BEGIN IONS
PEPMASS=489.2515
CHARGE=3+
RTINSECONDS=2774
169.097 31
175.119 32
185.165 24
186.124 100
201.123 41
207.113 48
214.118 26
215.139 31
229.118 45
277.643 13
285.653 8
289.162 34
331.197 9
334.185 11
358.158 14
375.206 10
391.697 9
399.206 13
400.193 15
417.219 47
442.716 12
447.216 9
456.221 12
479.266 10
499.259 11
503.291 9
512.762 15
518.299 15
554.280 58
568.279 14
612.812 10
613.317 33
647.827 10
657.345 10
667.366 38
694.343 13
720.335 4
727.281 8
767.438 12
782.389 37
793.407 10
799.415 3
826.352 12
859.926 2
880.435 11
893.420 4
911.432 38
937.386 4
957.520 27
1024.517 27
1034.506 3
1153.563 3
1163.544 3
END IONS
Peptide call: NVVELEDIHQNR
Confidence: 0.99
Competing matches: -
Mods: none; Precursor error: +0.4 ppm; Backbone bonds with an ion: 10 of 11; Residues the ladder does not order: N1-V2
Interpreted peaks:
a2 186.12
y4 554.28
y3 417.22
int. VE 229.12
int. VE-CO 201.12
y5 667.37
y7 911.43
y6 782.39
y2 289.16
y1 175.12
y8 1024.52
b2 214.12
y8 2+ 512.76
y3-NH3 400.19
y9-H2O 2+ 568.28
int. LED 358.16
y4 2+ 277.64
y3-H2O 399.21
y7 2+ 456.22
y5 2+ 334.19
y7-H2O 2+ 447.22
y6 2+ 391.70
y7-H2O 893.42
y9 1153.56

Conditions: The specimen is from Salmo salar. Sample conditions: material: blood plasma. Digestion of the proteins employed trypsin. Acquisition was done on Q Exactive.